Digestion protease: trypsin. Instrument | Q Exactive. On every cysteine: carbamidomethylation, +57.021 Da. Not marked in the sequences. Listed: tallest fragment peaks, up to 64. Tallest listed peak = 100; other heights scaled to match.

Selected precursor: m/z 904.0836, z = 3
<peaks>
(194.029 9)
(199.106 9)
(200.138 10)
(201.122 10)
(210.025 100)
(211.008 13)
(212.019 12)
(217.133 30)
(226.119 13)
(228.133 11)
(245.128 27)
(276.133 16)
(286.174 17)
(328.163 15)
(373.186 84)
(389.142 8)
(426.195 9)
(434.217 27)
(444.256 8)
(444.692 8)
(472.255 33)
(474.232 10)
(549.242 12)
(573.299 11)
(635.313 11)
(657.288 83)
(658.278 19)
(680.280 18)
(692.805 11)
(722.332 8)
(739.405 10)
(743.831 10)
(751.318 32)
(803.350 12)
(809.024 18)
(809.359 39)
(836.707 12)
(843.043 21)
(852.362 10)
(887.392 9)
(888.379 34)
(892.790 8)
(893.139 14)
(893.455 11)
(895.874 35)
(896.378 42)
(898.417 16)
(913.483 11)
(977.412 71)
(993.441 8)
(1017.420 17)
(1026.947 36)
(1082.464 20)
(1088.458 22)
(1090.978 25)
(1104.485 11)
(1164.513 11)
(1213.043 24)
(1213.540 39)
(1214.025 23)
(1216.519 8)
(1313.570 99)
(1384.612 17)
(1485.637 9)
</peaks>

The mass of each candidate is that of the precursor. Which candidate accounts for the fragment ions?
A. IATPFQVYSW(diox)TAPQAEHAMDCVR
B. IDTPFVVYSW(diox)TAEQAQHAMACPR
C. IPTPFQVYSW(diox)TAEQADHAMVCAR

Choose A, IATPFQVYSW(diox)TAPQAEHAMDCVR.

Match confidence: probable, 90%
Peak annotations: 1313.570 y11; 373.186 PFQ internal; 657.288 y11++; 977.412 y16++; 896.378 y15++ 13C; 1213.540 y20++ 13C; 809.359 y20+++ 13C; 1026.947 y17++; 895.874 y15++; 888.379 y7; 472.255 PFQV internal; 751.318 y6; 217.133 PF-CO internal; 434.217 y3; 245.128 PF internal; 1090.978 y18++; 1213.043 y20++; 1088.458 y9; 1082.464 y18-NH3++; 809.024 y20+++; 680.280 y5; 1384.612 y12; 286.174 b3; 1017.420 y8; 276.133 FQ internal; 898.417 precursor-NH3+++; 226.119 PQ internal; 549.242 y4; 692.805 y12++; 228.133 QV internal; 1164.513 y19++; 635.313 PFQVY internal; 739.405 b7-H2O; 852.362 y14++; 474.232 TPFQ internal; 200.138 QV-CO internal; 199.106 TP internal; 1485.637 y13; 426.195 PQAE internal; 444.692 y7++; 1216.519 y10